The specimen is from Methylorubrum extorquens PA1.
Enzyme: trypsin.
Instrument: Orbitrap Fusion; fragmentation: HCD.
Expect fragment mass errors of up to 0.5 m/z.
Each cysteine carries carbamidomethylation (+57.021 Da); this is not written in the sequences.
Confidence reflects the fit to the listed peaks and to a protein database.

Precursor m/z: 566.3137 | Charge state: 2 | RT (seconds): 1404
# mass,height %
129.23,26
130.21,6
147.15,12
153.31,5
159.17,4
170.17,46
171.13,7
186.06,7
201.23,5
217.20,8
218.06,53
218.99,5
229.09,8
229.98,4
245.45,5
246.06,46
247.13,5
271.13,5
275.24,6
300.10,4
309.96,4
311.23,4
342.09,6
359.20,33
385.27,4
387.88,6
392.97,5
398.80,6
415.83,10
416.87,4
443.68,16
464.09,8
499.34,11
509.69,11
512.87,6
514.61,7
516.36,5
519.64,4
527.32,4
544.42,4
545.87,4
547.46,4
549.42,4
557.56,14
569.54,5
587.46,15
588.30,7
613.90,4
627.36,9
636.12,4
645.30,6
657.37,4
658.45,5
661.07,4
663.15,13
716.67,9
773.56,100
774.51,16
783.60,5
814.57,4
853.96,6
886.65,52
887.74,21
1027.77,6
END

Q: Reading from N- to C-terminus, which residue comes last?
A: K, that is, lysine.

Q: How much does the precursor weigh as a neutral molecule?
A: Using (m/z − 1.00728) × 2, the mass is 1130.613 Da.

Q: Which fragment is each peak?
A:
129.23 y1-H2O
147.15 y1
218.06 a2
229.09 b2-NH3
246.06 b2
275.24 y2
342.09 b3-NH3
359.20 b3
443.68 y8 2+
499.34 y4-NH3
509.69 y9 2+
516.36 y4
557.56 parent-H2O 2+
627.36 y5-H2O
645.30 y5
716.67 y6
773.56 y7
774.51 y7 13C
886.65 y8
887.74 y8 13C

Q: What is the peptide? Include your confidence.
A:
1. NMIGAEQLKK (99%)

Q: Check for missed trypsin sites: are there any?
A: The count is 1, after K9.